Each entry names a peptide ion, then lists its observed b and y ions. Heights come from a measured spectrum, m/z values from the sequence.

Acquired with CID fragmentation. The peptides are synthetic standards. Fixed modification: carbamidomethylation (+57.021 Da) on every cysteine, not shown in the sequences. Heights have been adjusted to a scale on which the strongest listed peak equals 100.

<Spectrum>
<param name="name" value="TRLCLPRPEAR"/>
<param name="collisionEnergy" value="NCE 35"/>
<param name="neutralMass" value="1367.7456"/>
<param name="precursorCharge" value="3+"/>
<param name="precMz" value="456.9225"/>
<mz_values>175.1190 236.6293 246.1561 258.1561 363.2063 371.2401 419.7483 449.2580 472.2514 497.7844 499.7636 531.2708 556.3057 562.3057 597.8242 628.3525 644.3549</mz_values>
<intensity_values>4 5 41 2 2 2 3 12 12 5 6 6 24 100 10 1 8</intensity_values>
<annotation>"y1" "y4(2+)" "y2" "b2" "y6(2+)" "b3" "y7(2+)" "b7(2+)" "y4" "b8(2+)" "y8(2+)" "b4" "y9(2+)" "b9(2+)" "b10(2+)" "y5" "b5"</annotation>
</Spectrum>

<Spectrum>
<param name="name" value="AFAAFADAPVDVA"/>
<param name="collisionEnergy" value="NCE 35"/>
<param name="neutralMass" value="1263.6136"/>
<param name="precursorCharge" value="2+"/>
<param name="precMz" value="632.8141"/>
<mz_values>290.1499 304.1503 361.1870 500.2715 508.2554 571.3086 579.2925 686.3356 694.3195 757.3727 765.3566 904.4411 961.4778 975.4782 1076.5048</mz_values>
<intensity_values>7 7 12 79 48 38 60 24 45 43 83 14 26 12 100</intensity_values>
<annotation>"b3" "y3" "b4" "y5" "b5" "y6" "b6" "y7" "b7" "y8" "b8" "y9" "b10" "y10" "b11"</annotation>
</Spectrum>

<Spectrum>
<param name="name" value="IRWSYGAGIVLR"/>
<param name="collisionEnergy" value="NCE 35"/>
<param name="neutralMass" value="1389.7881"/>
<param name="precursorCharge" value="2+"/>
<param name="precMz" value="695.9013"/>
<mz_values>270.1924 288.2030 382.1979 387.2714 417.7165 424.7531 446.2272 456.2718 468.2691 500.3555 502.7693 543.3038 552.3035 557.3770 561.3087 608.8455 628.4141 639.3593 685.4355 706.3671 763.3886 834.4257 848.4988 891.4471 935.5309 1004.5312 1103.5996 1121.6102 1216.6837</mz_values>
<intensity_values>26 13 6 16 6 6 10 10 10 13 13 16 16 26 13 10 26 39 68 10 10 16 45 23 52 35 48 100 48</intensity_values>
<annotation>"b2" "y2" "b6(2+)" "y3" "b7(2+)" "y8(2+)" "b8(2+)" "b3" "y9(2+)" "y4" "b9(2+)" "b4" "b10(2+)" "y5" "y10(2+)" "b11(2+)" "y6" "y11(2+)" "y7" "b5" "b6" "b7" "y8" "b8" "y9" "b9" "b10" "y10" "b11"</annotation>
</Spectrum>

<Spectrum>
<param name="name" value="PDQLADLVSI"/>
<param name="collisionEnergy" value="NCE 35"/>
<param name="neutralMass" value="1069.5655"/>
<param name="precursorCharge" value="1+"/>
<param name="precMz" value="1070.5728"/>
<mz_values>341.1456 454.2296 525.2667 640.2937 753.3777 852.4462 858.4931 939.4782</mz_values>
<intensity_values>6 8 14 47 34 100 2 31</intensity_values>
<annotation>"b3" "b4" "b5" "b6" "b7" "b8" "y8" "b9"</annotation>
</Spectrum>

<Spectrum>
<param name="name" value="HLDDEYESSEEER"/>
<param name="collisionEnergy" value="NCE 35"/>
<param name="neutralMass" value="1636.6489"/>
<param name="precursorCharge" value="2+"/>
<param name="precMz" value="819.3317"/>
<mz_values>251.1503 304.1616 366.1772 433.2041 481.2041 562.2467 610.2467 649.2787 694.2603 736.3108 750.8022 773.3101 865.3534 902.3527 989.3847 1028.4167 1076.4167 1157.4594 1205.4594 1272.4862 1334.5020 1387.5132 1463.5444 1500.5973</mz_values>
<intensity_values>18 10 4 7 16 4 16 10 2 38 3 15 24 21 6 39 3 31 7 31 11 100 8 24</intensity_values>
<annotation>"b2" "y2" "b3" "y3" "b4" "y4" "b5" "y5" "y11(2+)" "y6" "y12(2+)" "b6" "y7" "b7" "b8" "y8" "b9" "y9" "b10" "y10" "b11" "y11" "b12" "y12"</annotation>
</Spectrum>

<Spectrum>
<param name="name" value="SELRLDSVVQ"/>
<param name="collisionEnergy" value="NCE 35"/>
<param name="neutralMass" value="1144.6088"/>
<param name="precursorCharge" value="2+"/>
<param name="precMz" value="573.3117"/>
<mz_values>217.0819 246.1448 330.1660 345.2133 401.2087 432.2453 450.7429 486.2671 500.2771 547.2722 599.3511 660.3563 714.3781 801.4101 816.4574 900.4785 929.5414 999.5469</mz_values>
<intensity_values>2 32 2 3 1 8 5 9 18 3 2 2 10 5 2 62 2 100</intensity_values>
<annotation>"b2" "y2" "b3" "y3" "b7(2+)" "y4" "b8(2+)" "b4" "b9(2+)" "y5" "b5" "y6" "b6" "b7" "y7" "b8" "y8" "b9"</annotation>
</Spectrum>